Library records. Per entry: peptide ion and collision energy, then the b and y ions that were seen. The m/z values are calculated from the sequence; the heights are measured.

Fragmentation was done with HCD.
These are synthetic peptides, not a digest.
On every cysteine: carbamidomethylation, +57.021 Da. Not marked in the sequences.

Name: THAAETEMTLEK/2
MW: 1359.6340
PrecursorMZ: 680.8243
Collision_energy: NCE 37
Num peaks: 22
147.113 130 y1+
239.114 999 b2+
276.155 124 y2+
310.151 385 b3+
370.664 5 b7++
381.188 83 b4+
389.239 118 y3+
436.184 14 b8++
486.708 6 b9++
490.287 169 y4+
510.231 76 b5+
611.278 35 b6+
621.328 105 y5+
630.300 91 y11++
740.321 126 b7+
750.370 43 y6+
851.418 82 y7+
871.361 74 b8+
972.409 55 b9+
980.461 60 y8+
1051.498 166 y9+
1122.535 298 y10+

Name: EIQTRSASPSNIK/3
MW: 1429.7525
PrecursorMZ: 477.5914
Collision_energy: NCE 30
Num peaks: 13
147.113 127 y1+
243.134 43 b2+
260.197 61 y2+
279.666 270 y5++
323.182 60 y6++
461.272 140 y4+
480.267 161 y9++
530.791 675 y10++
558.325 601 y5+
594.820 999 y11++
645.357 243 y6+
651.362 85 y12++
786.410 12 b7+

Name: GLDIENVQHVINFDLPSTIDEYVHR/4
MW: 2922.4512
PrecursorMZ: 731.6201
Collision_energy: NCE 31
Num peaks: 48
171.113 405 b2+
175.119 91 y1+
286.140 621 b3+
312.178 117 y2+
352.180 17 y5++
399.224 78 b4+
406.203 16 y10+++
409.693 24 y6++
411.246 61 y3+
466.235 32 y7++
503.751 25 b9++
516.759 72 y8++
528.266 25 b5+
531.263 9 y13+++
553.285 22 b10++
560.275 36 y9++
574.310 86 y4+
608.801 999 y10++
642.309 8 b6+
665.344 175 y11++
666.849 14 b12++
685.681 10 y17+++
703.352 139 y5+
722.857 43 y12++
728.367 10 y18+++
740.383 9 b13++
741.378 16 b7+
761.390 16 y19+++
796.391 32 y13++
797.897 13 b14++
799.405 45 y20+++
818.379 317 y6+
842.419 59 y21+++
853.413 53 y14++
880.114 31 y22+++
909.955 32 y15++
918.456 48 y23+++
931.463 135 y7+
959.489 14 y16++
1006.495 18 b9+
1028.018 18 y17++
1032.511 111 y8+
1105.564 39 b10+
1119.543 133 y9+
1198.603 43 y20++
1216.596 586 y10+
1329.680 31 y11+
1444.707 26 y12+

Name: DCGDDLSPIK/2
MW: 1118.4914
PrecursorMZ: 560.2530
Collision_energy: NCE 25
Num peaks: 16
147.113 69 y1+
260.197 15 y2+
276.065 369 b2+
333.086 31 b3+
357.250 205 y3+
444.282 153 y4+
448.113 41 b4+
502.740 162 y9++
557.366 76 y5+
563.140 28 b5+
672.393 94 y6+
676.224 40 b6+
763.256 51 b7+
787.420 115 y7+
844.441 999 y8+
973.393 19 b9+

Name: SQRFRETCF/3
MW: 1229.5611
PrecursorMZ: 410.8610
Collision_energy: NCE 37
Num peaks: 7
166.086 999 y1+
216.098 139 b2+
338.188 498 b5++
372.199 119 b3+
402.709 269 b6++
453.233 402 b7++
533.248 137 b8++

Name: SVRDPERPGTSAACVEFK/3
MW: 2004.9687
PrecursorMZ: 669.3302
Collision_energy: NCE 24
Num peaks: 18
147.113 123 y1+
187.108 23 b2+
294.181 387 y2+
343.209 36 b3+
420.720 138 b7++
423.224 29 y3+
458.236 324 b4+
548.281 27 b10++
591.797 34 b11++
662.834 47 b13++
742.849 86 b14++
774.877 587 y14++
792.383 120 b15++
824.397 30 y7+
832.391 27 y15++
856.905 999 b16++
930.439 215 b17++
1166.551 50 y11+

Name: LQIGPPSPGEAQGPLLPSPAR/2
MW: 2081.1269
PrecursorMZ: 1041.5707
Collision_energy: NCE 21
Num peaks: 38
175.119 57 y1+
242.150 136 b2+
343.209 99 y3+
355.234 51 b3+
412.255 60 b4+
430.241 19 y4+
509.308 23 b5+
527.294 781 y5+
606.361 20 b6+
640.378 100 y6+
693.393 236 b7+
695.378 31 y14++
738.894 5 y15++
790.446 5 b8+
835.947 999 y17++
850.515 63 y8+
864.457 701 y18++
907.536 134 y9+
920.999 811 y19++
976.510 62 b10+
985.029 35 y20++
1035.595 62 y10+
1047.547 49 b11+
1106.632 58 y11+
1175.605 69 b12+
1232.627 41 b13+
1235.674 9 y12+
1292.696 9 y13+
1389.749 252 y14+
1442.764 37 b15+
1476.781 23 y15+
1555.848 233 b16+
1573.833 55 y16+
1670.886 57 y17+
1727.907 55 y18+
1739.933 26 b18+
1840.992 9 y19+
1908.023 11 b20+

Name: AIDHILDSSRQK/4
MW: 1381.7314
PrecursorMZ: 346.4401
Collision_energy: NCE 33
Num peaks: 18
147.113 199 y1+
185.128 57 b2+
259.656 85 y4++
303.172 518 y5++
360.685 137 y6++
361.868 195 y9+++
400.211 113 y10+++
417.227 223 y7++
431.272 104 y3+
437.214 60 b4+
473.769 134 y8++
518.305 350 y4+
542.299 71 y9++
599.812 78 y10++
605.337 829 y5+
720.363 999 y6+
833.448 792 y7+
946.532 289 y8+

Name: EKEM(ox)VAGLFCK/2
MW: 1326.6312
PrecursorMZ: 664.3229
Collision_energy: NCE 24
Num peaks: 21
147.113 400 y1+
258.145 224 b2+
307.143 740 y2+
387.187 330 b3+
437.721 14 b8++
454.212 601 y3+
471.233 17 y8++
534.223 120 b4+
535.754 37 y9++
567.296 138 y4+
599.802 517 y10++
624.317 801 y5+
633.291 230 b5+
695.354 999 y6+
704.328 137 b6+
761.350 29 b7+
794.423 388 y7+
874.434 183 b8+
941.458 303 y8+
1070.501 708 y9+
1181.533 164 b10+

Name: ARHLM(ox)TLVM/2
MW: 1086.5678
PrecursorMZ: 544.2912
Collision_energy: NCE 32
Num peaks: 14
150.058 241 y1+
228.146 31 b2+
239.648 19 b4++
249.127 221 y2+
313.166 354 b5++
363.689 999 b6++
365.204 52 b3+
420.231 268 b7++
469.766 41 b8++
478.288 111 b4+
625.324 116 b5+
726.372 322 b6+
839.456 397 b7+
938.524 106 b8+

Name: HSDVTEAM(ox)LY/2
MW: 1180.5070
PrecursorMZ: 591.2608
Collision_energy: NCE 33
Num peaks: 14
182.081 693 y1+
225.098 83 b2+
295.165 385 y2+
335.146 70 b6++
340.125 84 b3+
370.664 310 b7++
439.194 165 b4+
442.201 46 y3+
444.182 61 b8++
540.241 135 b5+
669.284 529 b6+
740.321 999 b7+
887.356 845 b8+
1000.440 88 b9+

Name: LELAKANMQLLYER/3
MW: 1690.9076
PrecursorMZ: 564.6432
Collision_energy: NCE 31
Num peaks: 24
175.119 202 y1+
243.134 932 b2+
290.658 31 y4++
304.162 102 y2+
356.218 73 b3+
427.255 29 b4+
467.225 623 y3+
500.268 71 b9++
556.810 28 b10++
580.309 842 y4+
633.337 482 y10++
668.856 509 y11++
693.393 800 y5+
725.398 999 y12++
740.430 95 b7+
759.405 25 b13++
789.919 394 y13++
821.452 317 y6+
871.471 161 b8+
952.492 163 y7+
999.529 156 b9+
1066.535 262 y8+
1137.572 406 y9+
1265.667 29 y10+

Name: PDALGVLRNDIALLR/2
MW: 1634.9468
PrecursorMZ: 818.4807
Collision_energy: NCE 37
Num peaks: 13
175.119 746 y1+
213.087 346 b2+
284.124 326 b3+
288.203 69 y2+
454.230 90 b5+
526.280 151 b10++
585.408 420 y5+
712.441 999 y13++
814.478 72 y7+
1051.553 224 b10+
1164.637 86 b11+
1235.674 99 b12+
1348.758 79 b13+